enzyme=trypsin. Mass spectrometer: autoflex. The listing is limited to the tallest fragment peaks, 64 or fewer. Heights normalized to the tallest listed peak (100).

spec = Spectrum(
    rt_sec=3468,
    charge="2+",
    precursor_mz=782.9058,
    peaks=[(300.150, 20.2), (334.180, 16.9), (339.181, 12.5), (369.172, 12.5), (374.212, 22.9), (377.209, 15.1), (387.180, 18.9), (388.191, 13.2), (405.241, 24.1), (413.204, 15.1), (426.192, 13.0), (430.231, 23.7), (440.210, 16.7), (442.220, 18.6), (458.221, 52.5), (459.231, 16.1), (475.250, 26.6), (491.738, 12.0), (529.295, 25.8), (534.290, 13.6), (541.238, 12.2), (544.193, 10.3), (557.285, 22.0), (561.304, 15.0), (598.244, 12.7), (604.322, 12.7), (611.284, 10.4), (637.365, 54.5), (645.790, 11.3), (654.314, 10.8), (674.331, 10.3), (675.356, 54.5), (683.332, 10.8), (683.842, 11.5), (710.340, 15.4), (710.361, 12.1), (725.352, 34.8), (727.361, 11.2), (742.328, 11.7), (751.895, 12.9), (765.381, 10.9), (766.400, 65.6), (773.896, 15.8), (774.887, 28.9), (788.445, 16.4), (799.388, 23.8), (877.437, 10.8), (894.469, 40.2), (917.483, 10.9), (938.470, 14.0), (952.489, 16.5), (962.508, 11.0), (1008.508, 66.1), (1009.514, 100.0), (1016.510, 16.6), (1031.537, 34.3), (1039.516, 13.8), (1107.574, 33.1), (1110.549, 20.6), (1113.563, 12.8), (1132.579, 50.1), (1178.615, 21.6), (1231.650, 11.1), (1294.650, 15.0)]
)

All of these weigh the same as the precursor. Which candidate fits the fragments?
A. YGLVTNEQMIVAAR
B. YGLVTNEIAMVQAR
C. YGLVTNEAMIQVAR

B fits best.

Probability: 0.99
Peak labels:
y6	675.356
y10	1132.579
y9	1031.537
y3	374.212
b3	334.180
y7	788.445
prec-H2O²⁺	773.896
b5	534.290
y5	604.322
y11	1231.650
y8	917.483